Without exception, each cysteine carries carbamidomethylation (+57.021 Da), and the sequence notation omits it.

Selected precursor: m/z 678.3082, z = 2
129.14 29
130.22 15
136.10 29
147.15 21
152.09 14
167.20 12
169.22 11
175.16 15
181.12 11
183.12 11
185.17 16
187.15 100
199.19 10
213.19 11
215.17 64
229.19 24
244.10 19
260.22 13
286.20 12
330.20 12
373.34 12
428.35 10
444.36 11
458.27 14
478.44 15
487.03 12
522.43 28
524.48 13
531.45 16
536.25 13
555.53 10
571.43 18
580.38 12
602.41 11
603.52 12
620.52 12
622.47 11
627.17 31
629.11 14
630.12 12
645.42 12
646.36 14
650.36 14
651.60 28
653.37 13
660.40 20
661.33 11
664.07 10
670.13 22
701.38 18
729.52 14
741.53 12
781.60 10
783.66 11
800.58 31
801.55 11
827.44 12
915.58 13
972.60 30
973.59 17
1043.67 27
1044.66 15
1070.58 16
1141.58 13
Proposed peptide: DVAGDAS[Phospho]ESALLK
Match probability: 0.95
Chemical formula: C53H91N14O25P; Theoretical neutral mass: 1354.6017 Da; Precursor mass error: +0.1 ppm; Share of listed intensity explained: 48%; Bonds covered: 10 of 12; Organism: Homo sapiens; Stretches of unproven order: D1-V2, G4-D5
Explained peaks: 129.14 = y1-H2O, 147.15 = y1, 187.15 = a2, 215.17 = b2, 260.22 = y2, 286.20 = b3, 373.34 = y3, 444.36 = y4, 458.27 = b5, 531.45 = y5, 571.43 = y11++, 660.40 = y6, 661.33 = y6 M+1, 729.52 = y7-H3PO4, 800.58 = y8-H3PO4, 801.55 = y8-H3PO4 M+1, 827.44 = y7, 915.58 = y9-H3PO4, 972.60 = y10-H3PO4, 973.59 = y10-H3PO4 M+1, 1043.67 = y11-H3PO4, 1044.66 = y11-H3PO4 M+1, 1070.58 = y10, 1141.58 = y11

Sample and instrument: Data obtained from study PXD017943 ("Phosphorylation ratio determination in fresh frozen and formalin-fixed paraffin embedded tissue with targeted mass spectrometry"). Source species: Homo sapiens. Experimental condition: material: fresh frozen brain tissue; clinical group: normal brain. Acquisition was done on Orbitrap Fusion Lumos. Fragment masses are of low resolution, good to about 0.5 m/z.